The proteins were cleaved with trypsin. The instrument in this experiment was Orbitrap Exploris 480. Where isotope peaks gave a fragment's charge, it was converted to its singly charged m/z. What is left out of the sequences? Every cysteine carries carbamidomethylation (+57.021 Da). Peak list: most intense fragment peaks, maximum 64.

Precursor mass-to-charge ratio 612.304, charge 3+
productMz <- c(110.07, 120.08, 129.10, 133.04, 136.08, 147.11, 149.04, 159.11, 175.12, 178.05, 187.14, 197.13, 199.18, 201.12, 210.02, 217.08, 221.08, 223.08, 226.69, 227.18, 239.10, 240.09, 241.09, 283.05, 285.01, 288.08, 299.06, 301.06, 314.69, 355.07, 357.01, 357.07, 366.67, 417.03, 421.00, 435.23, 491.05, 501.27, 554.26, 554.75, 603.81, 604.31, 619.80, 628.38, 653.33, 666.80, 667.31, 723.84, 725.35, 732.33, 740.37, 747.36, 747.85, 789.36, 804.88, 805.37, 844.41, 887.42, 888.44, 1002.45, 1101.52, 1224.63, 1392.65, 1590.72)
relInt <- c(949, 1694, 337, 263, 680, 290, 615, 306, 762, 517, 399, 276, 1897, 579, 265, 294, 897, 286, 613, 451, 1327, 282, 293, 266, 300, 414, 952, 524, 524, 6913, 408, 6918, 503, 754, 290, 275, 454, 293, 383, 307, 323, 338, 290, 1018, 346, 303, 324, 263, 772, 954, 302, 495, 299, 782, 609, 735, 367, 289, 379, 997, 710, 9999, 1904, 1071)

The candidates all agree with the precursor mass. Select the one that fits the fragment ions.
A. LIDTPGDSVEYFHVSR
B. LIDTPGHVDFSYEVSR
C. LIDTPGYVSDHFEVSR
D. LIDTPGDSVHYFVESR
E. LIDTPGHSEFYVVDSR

Choice B, LIDTPGHVDFSYEVSR. Counting the matched b and y ions gives 6 for A, 10 for B, 6 for C, 6 for D and 7 for E.

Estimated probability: 99%
Fragment assignments: immonium H = 110.07 | immonium F = 120.08 | immonium Y = 136.08 | y1 = 175.12 | a2 = 199.18 | b2 = 227.18 | y10++ = 619.80 | y5 = 653.33 | y13++ = 747.36 | y14++ = 804.88 | y7 = 887.42 | y8 = 1002.45 | y9 = 1101.52 | y12 = 1392.65 | y14-H2O = 1590.72